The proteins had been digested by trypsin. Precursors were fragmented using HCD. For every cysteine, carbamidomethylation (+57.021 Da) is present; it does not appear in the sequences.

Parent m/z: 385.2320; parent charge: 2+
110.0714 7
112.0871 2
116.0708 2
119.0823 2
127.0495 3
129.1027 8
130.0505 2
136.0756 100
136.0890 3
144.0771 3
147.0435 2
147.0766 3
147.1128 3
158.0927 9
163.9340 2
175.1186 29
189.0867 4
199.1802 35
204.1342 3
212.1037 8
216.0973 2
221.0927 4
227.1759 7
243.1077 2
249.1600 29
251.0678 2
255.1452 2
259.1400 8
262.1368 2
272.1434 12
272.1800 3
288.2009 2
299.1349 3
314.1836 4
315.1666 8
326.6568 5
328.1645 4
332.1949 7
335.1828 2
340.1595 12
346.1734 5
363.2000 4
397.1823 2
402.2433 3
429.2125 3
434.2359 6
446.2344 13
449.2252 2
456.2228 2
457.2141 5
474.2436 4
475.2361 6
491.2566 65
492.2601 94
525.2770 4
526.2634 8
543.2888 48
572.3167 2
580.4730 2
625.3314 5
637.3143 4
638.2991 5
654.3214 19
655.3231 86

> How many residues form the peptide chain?
7 amino acid residues.

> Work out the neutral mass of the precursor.
That works out to 768.449 Da: (m/z − 1.00728) × 2.

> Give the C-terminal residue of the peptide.
K = lysine.

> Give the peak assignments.
y1 +K (147.1128); y2 +G (204.1342); y3 +Q (332.1949); y4 +N (446.2344); y5 +P (543.2888); y5++ (272.1434); b2 +IL (227.1759); y1-H2O (129.1027); y3-H2O (314.1836); y3-NH3 (315.1666); y4-NH3 (429.2125); y5-NH3 (526.2634); a2 (199.1802)

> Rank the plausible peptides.
ILPNQGK (0.98)

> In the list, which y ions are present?
y1, y2, y3, y4 and y5.

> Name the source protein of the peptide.
Kallistatin (SERPINA4, P29622), residues 279 to 285.

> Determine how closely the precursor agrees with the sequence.
The error is +0.1 ppm relative to the theoretical m/z of 385.2320.

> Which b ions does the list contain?
b2.